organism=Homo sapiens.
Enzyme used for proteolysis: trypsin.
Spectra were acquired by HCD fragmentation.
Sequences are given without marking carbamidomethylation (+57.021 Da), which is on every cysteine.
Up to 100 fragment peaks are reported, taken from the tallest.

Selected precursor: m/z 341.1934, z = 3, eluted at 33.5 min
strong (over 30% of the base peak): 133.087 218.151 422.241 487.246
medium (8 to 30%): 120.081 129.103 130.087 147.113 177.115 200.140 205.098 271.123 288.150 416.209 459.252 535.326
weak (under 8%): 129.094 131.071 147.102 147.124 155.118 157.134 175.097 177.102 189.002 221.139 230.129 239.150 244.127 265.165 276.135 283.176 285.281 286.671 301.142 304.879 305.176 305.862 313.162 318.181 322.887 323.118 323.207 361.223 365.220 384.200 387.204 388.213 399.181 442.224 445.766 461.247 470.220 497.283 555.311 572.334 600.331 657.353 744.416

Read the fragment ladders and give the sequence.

At charge 3+, a precursor m/z of 341.1934 gives a neutral mass of 1020.558 Da.

y series from the C-terminal end, starting value H2O + H+ (19.018):
y1 147.113: +128.095 = K
y2 218.151: +71.038 = A
y3 365.220: +147.069 = F
y4 422.241: +57.021 = G
y5 535.326: +113.085 = L/I
MH+ minus the last y ion: 486.24 = an unresolved gap

b ions in order from the N-terminus, measured from a proton (1.007):
b2 288.150: +287.143 = maybe M + R, or T + W; order not shown
b3 416.209: +128.059 = Q
b4 487.246: +71.037 = A
b5 600.331: +113.085 = L/I
b6 657.353: +57.022 = G
From the end of the b ladder to the whole peptide (MH+, less water): 346.20 = an unresolved gap

What the steps support is [gap 287.143]QALGFAK; they leave the rest open. Each L may be isoleucine.

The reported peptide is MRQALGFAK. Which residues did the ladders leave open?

Gap 287.143 -> MR (287.142)
Whole peptide: calculated 1020.554 Da, measured 1020.558.

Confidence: 0.99
Assignments: {"immonium F": 120.081, "y1-H2O+": 129.103, "y1-NH3+": 130.087, "y1+": 147.113, "internal-GF-CO": 177.102, "y2-H2O+": 200.140, "internal-GF": 205.098, "y2+": 218.151, "b4++": 244.127, "b2-NH3+": 271.123, "internal-GFA": 276.135, "b2+": 288.150, "internal-LGF": 318.181, "y3+": 365.220, "a3+": 388.213, "b3-NH3+": 399.181, "b3+": 416.209, "y4+": 422.241, "y8++": 445.766, "a4+": 459.252, "b4-NH3+": 470.220, "b4+": 487.246, "y5+": 535.326, "a5+": 572.334, "b5+": 600.331, "b6+": 657.353}